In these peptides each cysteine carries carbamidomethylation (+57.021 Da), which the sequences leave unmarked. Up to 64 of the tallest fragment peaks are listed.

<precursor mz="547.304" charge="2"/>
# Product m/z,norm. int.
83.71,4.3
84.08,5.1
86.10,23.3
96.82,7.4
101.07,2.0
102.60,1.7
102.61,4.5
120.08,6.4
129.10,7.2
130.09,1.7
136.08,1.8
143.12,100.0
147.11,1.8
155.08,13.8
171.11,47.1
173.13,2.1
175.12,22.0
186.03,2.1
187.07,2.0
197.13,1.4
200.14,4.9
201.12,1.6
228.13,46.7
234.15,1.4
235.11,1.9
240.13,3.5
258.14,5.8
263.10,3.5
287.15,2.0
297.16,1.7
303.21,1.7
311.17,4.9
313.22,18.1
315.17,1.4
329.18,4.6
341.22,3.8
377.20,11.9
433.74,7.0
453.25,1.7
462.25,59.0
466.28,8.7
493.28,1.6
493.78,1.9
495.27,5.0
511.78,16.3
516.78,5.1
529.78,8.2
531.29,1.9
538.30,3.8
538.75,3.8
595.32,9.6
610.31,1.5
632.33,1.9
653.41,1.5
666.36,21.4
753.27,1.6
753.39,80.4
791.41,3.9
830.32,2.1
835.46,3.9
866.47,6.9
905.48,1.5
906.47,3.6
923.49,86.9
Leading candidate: AVGLSAEYKR
Reliability: very high, 99%
Mods: none | Elemental formula: C48H80N14O15 | Calculated monoisotopic mass: 1092.5928 Da | Explained intensity: 84% | Backbone bonds with an ion: 9 of 9 | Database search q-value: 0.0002 | Precursor neutral mass: 1092.593 Da
Fragment ions:
- 84.08: K-NH3 immonium
- 86.10: L/I immonium
- 136.08: Y immonium
- 143.12: a2
- 171.11: b2
- 173.13: int. LS-CO
- 175.12: y1
- 200.14: a3
- 201.12: int. LS
- 228.13: b3
- 240.13: int. GLS-H2O
- 258.14: int. GLS
- 303.21: y2
- 313.22: a4
- 329.18: int. GLSA
- 341.22: b4
- 377.20: y6++
- 433.74: y7++
- 453.25: y8-H2O++
- 462.25: y8++
- 466.28: y3
- 511.78: y9++
- 538.30: p-H2O++
- 595.32: y4
- 610.31: b7-H2O
- 666.36: y5
- 753.39: y6
- 866.47: y7
- 905.48: y8-H2O
- 906.47: y8-NH3
- 923.49: y8

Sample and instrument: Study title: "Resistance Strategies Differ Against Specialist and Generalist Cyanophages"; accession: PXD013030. Digestion enzyme: trypsin. Spectra were recorded on Q Exactive using HCD fragmentation.